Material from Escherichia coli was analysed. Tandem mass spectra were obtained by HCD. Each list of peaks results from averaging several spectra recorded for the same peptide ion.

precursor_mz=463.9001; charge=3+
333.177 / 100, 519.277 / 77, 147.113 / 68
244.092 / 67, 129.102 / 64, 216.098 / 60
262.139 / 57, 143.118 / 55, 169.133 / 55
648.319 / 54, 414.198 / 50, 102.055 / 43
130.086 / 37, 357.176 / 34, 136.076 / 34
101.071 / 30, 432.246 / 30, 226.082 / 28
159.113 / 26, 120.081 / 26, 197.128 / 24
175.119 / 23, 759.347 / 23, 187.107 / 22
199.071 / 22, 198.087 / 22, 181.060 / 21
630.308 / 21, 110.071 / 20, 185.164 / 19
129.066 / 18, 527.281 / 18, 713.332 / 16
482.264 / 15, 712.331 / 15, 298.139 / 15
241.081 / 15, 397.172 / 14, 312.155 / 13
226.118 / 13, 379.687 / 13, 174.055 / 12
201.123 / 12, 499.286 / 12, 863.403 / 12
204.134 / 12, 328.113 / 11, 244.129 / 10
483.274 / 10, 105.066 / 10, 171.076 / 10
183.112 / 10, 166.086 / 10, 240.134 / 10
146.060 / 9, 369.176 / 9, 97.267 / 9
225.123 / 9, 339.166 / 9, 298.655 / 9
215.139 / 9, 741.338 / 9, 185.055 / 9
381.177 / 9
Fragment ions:
mz,ion
147.11,y1
262.14,y2
333.18,y3
432.25,y4
519.28,y5
648.32,y6
863.40,y8
244.09,b2
357.18,b3
414.20,b4
527.28,b5
129.10,y1-H2O
130.09,y1-NH3
244.13,y2-H2O
630.31,y6-H2O
759.35,y7-NH3
379.69,y7-H2O 2+
226.08,b2-H2O
339.17,b3-H2O
397.17,b4-NH3
216.10,a2
499.29,a5
159.11,SV-CO internal
183.11,LS-H2O internal
187.11,SV internal
201.12,LS internal
101.07,immonium Q
102.06,immonium E
Top candidate: NELGLSQESVADK - very strong
Molecular formula: C57H96N16O24 | Theoretical neutral mass: 1388.6783 Da | Explained intensity: 62% | Residues the ladder does not order: N1-E2, S6-Q7